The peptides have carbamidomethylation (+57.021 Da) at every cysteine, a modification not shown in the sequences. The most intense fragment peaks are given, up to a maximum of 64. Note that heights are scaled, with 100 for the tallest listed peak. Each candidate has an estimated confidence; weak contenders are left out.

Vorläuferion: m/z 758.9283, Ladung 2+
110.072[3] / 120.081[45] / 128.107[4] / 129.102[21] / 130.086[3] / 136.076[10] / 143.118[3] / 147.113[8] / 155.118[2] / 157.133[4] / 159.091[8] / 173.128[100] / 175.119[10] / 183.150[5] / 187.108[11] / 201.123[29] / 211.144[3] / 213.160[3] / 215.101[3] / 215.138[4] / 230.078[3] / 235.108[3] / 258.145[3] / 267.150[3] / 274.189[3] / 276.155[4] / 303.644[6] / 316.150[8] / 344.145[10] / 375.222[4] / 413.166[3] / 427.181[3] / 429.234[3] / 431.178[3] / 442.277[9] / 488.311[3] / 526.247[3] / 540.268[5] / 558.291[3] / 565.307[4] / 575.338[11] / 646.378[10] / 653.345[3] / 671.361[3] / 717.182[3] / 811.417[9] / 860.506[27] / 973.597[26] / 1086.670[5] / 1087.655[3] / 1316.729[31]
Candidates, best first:
1. TVN[Deamidated]DILTLASLVEK: 99%
Molecular formula: C67H117N15O24; Monoisotopic mass: 1515.8396 Da; Precursor mass error: +1.6 ppm; Share of listed intensity explained: 68%; Backbone bonds with an ion: 11 of 13; Protein match: Endolytic murein transglycosylase (mltG, A0AAX1K374); Species: Streptococcus mutans; Precursor neutral mass: 1515.842 Da
Peaks accounted for:
147.11	y1
276.16	y2
375.22	y3
488.31	y4
575.34	y5
646.38	y6
860.51	y8
973.60	y9
1086.67	y10
1316.73	y12
201.12	b2
316.15	b3
431.18	b4
129.10	y1-H2O
130.09	y1-NH3
258.15	y2-H2O
413.17	b4-H2O
526.25	b5-H2O
173.13	a2
187.11	int(VN[Deamidated]-CO)
213.16	int(LV)
215.10	int(VN[Deamidated])
215.14	int(LT)
344.15	int(N[Deamidated]DI)
429.23	int(SLVE)

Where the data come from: Origin (species): Streptococcus mutans serotype C. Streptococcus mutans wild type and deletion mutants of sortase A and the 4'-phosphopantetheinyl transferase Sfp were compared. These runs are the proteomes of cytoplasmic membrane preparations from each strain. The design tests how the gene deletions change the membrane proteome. Conditions of this sample: material: cytoplasmic membrane; medium: Terleckyj defined medium; genotype: srtA deletion. Cleaved with trypsin. Instrument: Q Exactive HF.